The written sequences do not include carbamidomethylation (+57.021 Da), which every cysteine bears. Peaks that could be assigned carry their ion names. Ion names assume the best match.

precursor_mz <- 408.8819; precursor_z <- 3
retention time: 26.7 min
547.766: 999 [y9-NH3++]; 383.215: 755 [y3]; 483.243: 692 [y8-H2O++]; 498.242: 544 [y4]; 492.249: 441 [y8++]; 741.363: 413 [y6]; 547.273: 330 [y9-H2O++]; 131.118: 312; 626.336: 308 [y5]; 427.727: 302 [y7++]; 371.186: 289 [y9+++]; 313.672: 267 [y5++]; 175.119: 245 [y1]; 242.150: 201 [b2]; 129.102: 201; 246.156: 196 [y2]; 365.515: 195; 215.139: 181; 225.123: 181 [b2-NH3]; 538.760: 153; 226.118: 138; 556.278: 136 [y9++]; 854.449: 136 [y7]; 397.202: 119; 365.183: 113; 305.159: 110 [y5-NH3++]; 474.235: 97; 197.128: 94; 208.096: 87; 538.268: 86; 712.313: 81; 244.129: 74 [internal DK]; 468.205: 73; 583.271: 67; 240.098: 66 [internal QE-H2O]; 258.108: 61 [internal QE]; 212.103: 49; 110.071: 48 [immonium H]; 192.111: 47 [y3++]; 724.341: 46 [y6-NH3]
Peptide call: LQELDKDHAR, probability 0.99
Modifications: none
Formula: C51H85N17O18
Precursor mass error: -1.6 ppm
Share of listed intensity explained: 77%
Order not shown by the fragments: none

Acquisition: In terms of species, the sample is from Homo sapiens. Ion dissociation was performed by HCD.